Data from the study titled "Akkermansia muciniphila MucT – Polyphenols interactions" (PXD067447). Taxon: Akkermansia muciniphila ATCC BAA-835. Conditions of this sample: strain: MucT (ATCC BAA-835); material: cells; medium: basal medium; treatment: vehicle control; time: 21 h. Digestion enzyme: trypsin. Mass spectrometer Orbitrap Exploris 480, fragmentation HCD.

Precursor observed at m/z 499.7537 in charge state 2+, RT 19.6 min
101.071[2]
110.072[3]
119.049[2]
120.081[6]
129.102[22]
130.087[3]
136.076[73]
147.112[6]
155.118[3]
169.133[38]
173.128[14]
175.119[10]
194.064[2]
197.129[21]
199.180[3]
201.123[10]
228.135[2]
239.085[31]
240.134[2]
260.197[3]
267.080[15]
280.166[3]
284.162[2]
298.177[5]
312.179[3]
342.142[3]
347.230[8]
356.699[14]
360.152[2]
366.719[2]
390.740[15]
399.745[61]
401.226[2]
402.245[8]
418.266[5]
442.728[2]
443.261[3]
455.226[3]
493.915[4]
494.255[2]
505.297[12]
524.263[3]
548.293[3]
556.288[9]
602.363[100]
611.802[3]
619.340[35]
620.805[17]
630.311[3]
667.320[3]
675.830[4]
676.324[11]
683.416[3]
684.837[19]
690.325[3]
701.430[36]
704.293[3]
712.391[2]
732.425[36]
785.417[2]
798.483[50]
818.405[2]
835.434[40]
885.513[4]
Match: YCINSASLK
Match probability: 99%
Modified residues: none
Elemental formula: C43H71N11O14S
Theoretical neutral mass: 997.4903 Da
Precursor error: +2.6 ppm
Explained intensity: 37%
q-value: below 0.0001
Taxon: Akkermansia muciniphila
Neutral mass: 997.493 Da
Fragment annotation: {"147.11": "y1", "260.20": "y2", "347.23": "y3", "418.27": "y4", "505.30": "y5", "619.34": "y6", "732.43": "y7", "366.72": "y7²⁺", "835.43": "y8", "267.08": "b2", "129.10": "y1-H2O", "130.09": "y1-NH3", "201.12": "y4-NH3²⁺", "818.41": "y8-NH3", "239.09": "a2", "360.15": "internal-NSAS", "136.08": "Y immonium"}
Probably mixed in: LSPVTVQVR/2 at m/z 499.80, with y1 175.12, b3 298.18, y3 402.25, y5 602.36, y6 701.43, y7 798.48, y8 885.51